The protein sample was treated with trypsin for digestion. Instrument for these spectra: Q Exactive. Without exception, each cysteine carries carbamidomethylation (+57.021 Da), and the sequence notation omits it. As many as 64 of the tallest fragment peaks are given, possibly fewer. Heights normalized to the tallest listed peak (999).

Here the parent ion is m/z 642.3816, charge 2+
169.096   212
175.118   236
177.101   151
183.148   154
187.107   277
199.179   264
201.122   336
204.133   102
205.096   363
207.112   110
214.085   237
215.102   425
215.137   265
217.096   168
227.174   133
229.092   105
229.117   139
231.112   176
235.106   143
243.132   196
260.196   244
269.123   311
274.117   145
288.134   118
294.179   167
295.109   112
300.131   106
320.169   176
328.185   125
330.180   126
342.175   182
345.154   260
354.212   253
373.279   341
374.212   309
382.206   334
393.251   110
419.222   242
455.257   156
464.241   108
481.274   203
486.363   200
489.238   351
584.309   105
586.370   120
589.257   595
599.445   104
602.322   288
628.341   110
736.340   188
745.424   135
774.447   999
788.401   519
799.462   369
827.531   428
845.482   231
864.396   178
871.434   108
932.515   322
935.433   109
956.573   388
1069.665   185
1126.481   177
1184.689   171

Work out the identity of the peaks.
260.196: y2 +IK; 373.279: y3 +L; 486.363: y4 +L; 599.445: y5 +L; 827.531: y7 +NN; 956.573: y8 +E; 1069.665: y9 +L; 1184.689: y10 +D; 215.102: b2 +VD; 328.185: b3 +L; 187.107: a2

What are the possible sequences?
- VDLENNLLLIK [0.99]